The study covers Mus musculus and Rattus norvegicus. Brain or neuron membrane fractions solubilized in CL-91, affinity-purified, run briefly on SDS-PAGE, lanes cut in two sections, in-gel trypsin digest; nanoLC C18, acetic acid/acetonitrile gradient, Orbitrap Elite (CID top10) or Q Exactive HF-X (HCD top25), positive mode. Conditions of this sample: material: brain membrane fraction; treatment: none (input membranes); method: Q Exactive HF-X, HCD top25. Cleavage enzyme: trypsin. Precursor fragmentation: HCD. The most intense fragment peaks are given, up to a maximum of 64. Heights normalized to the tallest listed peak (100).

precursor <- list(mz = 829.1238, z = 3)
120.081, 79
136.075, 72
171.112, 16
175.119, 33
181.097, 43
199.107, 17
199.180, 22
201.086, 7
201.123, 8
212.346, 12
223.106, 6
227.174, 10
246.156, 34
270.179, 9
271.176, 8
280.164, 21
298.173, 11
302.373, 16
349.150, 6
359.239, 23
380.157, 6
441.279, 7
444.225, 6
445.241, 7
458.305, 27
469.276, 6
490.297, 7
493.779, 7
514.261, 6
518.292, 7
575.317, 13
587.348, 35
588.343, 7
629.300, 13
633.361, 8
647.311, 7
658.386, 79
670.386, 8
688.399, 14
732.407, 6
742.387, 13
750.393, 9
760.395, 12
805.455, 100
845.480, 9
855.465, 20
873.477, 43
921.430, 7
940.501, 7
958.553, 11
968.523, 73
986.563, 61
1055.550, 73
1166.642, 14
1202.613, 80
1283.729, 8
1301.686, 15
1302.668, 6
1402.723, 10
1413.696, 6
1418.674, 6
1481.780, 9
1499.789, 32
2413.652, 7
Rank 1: LLSGFGIGGAIPTVFSYFAEVLAR (confidence 99%)
Modifications: none
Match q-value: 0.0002
Observed mass: 2484.350 Da
Residues whose order the peaks leave open: S3-F5, G8-A10
Fragment annotation: 120.081 (immonium F), 136.075 (immonium Y), 171.112 (internal GI), 175.119 (y_1), 181.097 (internal PT-18), 199.107 (internal PT), 199.180 (a_2), 201.086 (internal AE), 201.123 (internal LS), 227.174 (b_2), 246.156 (y_2), 280.164 (internal PTV-18), 298.173 (internal PTV), 349.150 (internal SGFG), 359.239 (y_3), 441.279 (y_4-17), 445.241 (internal PTVF), 458.305 (y_4), 490.297 (a_5), 518.292 (b_5), 575.317 (b_6), 587.348 (y_5), 588.343 (y_5 iso1), 658.386 (y_6), 670.386 (b_7-18), 688.399 (b_7), 750.393 (y_13(2+)), 805.455 (y_7), 845.480 (a_10), 855.465 (b_10-18), 873.477 (b_10), 968.523 (y_8), 986.563 (b_11), 1055.550 (y_9), 1166.642 (b_13-18), 1202.613 (y_10), 1283.729 (b_14), 1301.686 (y_11), 1302.668 (y_11 iso1), 1402.723 (y_12), 1481.780 (y_13-18), 1499.789 (y_13)